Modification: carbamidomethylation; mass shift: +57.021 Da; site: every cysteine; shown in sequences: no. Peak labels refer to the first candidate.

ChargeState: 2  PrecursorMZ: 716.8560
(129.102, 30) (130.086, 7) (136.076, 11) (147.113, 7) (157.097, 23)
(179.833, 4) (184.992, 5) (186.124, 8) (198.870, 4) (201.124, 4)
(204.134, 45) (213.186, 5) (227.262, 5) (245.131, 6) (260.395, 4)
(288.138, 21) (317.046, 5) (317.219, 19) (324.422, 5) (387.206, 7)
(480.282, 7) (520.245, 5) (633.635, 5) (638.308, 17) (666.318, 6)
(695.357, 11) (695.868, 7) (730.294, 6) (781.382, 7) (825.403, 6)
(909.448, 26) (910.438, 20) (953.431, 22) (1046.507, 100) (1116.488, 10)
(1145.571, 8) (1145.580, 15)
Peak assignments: 147.113 is y(1) +K; 204.134 is y(2) +G; 317.219 is y(3) +L; 480.282 is y(4) +Y; 909.448 is y(7) +NWE; 1046.507 is y(8) +H; 1145.571 is y(9) +V; 157.097 is b(1) +[+43.0058]-L; 288.138 is b(2) +M; 387.206 is b(3) +V; 638.308 is b(5) +HN; 953.431 is b(7) +WE; 1116.488 is b(8) +Y; 130.086 is y(1)-NH3; 186.124 is y(2)-H2O; 129.102 is a(1); 136.076 is immonium Y
Candidates, best first:
  [+43.0058]-LMVHNWEYLGK (90%)
Backbone bonds with an ion: 9 of 10; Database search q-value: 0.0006; Precursor neutral mass: 1431.697 Da

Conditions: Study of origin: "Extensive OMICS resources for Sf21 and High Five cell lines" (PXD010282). The study covers Spodoptera frugiperda and Trichoplusia ni. Sample conditions: strain: High Five; material: cells; extract: tryptic peptides, high pH reversed-phase prefractionated; method: MaxQuant Andromeda peak list, HCD FTMS. Proteins were digested with trypsin. The software merged each recognised isotope cluster into one peak at charge 1.